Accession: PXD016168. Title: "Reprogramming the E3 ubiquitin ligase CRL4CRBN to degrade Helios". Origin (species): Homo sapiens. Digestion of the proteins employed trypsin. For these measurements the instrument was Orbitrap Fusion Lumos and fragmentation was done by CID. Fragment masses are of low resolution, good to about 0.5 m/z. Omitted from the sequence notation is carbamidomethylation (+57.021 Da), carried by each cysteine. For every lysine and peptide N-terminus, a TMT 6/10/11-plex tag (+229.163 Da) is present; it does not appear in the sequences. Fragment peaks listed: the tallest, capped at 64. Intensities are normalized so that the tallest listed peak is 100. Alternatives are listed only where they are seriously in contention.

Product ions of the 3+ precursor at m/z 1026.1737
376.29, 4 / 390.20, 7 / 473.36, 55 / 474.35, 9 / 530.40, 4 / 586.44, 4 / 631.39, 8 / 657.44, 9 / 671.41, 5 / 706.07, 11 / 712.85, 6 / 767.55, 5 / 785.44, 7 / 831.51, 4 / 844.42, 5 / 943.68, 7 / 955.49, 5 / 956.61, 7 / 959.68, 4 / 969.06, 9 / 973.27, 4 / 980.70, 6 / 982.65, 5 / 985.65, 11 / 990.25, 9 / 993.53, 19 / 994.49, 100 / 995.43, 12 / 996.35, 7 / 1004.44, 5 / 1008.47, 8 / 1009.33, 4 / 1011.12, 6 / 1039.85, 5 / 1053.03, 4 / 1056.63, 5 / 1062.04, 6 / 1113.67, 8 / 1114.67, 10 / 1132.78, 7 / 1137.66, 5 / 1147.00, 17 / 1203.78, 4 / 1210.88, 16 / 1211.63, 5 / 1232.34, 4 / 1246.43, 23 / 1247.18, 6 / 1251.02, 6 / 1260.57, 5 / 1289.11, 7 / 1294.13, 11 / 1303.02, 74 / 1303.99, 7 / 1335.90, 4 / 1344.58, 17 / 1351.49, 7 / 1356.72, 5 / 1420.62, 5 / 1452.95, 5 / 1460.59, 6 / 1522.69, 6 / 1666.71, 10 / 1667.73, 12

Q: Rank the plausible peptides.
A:
* CPALCTCTGTTVDCHGTGLQAIPK 99%

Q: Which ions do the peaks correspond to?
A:
376.29  y(1)
473.36  y(2)
586.44  y(3)
657.44  y(4)
785.44  y(5)
955.49  y(7)
1056.63  y(8)
1113.67  y(9)
706.07  y(11)++
1203.78  y(20)++
1344.58  y(23)++
390.20  b(1)
671.41  b(4)
831.51  b(5)
1351.49  b(10)
1666.71  b(13)
982.65  b(15)++
1011.12  b(16)++
1147.00  b(19)++
1210.88  b(20)++
1246.43  b(21)++
1303.02  b(22)++
1114.67  y(19)-H2O++
474.35  y(2) isotope
1667.73  b(13) isotope

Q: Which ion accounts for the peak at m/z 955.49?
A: Peak m/z 955.49 -> y(7): the last 7 residues (GLQAIPK), charge 1+.

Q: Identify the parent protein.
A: Slit homolog 1 protein (SLIT1, O75093), residues 34 to 57.

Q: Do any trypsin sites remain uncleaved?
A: None.

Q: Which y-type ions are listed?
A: y1, y2, y3, y4, y5, y7, y8, y9, y11, y20 and y23.